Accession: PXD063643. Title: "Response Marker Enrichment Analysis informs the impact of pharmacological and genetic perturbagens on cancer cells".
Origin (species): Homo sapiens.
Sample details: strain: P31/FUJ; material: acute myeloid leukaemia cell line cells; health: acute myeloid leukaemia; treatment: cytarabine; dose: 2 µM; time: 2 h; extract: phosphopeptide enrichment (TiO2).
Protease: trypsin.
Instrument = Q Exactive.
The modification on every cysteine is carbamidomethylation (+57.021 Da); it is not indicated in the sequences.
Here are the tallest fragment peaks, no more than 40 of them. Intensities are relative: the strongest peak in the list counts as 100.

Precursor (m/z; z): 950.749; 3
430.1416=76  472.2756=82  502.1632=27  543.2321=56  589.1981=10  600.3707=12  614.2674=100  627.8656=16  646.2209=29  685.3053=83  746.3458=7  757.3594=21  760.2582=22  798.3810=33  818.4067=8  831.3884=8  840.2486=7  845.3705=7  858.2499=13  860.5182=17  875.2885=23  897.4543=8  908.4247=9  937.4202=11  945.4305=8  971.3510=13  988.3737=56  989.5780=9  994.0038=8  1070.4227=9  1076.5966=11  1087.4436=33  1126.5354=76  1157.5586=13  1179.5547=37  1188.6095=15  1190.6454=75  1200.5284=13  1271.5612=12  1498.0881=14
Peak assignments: 472.2756 y(4)+, 600.3707 y(5)+, 860.5182 y(7)+, 989.5780 y(8)+, 1076.5966 y(9)+, 1190.6454 y(10)+
Proposed sequence: NIDQS(ph)EFEGFS(ph)FVNSEFLKPEVK - 0.90
Chemical formula: C123H182N28O46P2
Calculated mass: 2849.2238 Da
Intensity explained: 19%
Bond coverage: 6 of 22
Organism: Homo sapiens
Measured neutral mass: 2849.225 Da
Order not shown by the fragments: N1-V13, F17-L18, P20-K23